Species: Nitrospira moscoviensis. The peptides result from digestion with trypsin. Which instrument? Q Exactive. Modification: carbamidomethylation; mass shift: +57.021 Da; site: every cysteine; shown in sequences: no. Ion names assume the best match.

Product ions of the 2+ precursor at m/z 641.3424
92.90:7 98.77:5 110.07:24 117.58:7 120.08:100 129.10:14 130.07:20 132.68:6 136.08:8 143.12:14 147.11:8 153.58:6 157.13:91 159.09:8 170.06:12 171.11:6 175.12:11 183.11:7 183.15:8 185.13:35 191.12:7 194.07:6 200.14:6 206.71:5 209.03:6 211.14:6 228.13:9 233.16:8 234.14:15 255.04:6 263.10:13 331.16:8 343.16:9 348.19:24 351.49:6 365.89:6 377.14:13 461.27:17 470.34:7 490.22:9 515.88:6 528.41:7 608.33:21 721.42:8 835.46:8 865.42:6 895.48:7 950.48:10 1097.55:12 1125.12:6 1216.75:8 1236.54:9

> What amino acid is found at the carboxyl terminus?
It is lysine (K).

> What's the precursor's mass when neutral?
1280.670 Da = 2 × (m/z − 1.00728).

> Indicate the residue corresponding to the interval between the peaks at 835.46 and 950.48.
Gap of 115.02 observed, consistent with residue mass 115.03 for aspartate (D).

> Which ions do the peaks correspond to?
{"y1 +K": 147.11, "y2 +S": 234.14, "y3 +N": 348.19, "y4 +L": 461.27, "y5 +F": 608.33, "y6 +L": 721.42, "y7 +N": 835.46, "y8 +D": 950.48, "y9 +F": 1097.55, "b2 +AL": 185.13, "y1-H2O": 129.10, "y3-NH3": 331.16, "a2": 157.13, "int. NL-CO": 200.14, "int. NL": 228.13, "int. FD": 263.10, "int. DNL": 343.16, "int. FDN": 377.14, "imm F": 120.08}

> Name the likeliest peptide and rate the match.
#1 ALFDNLFLNSK [high]

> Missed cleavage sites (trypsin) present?
No missed sites.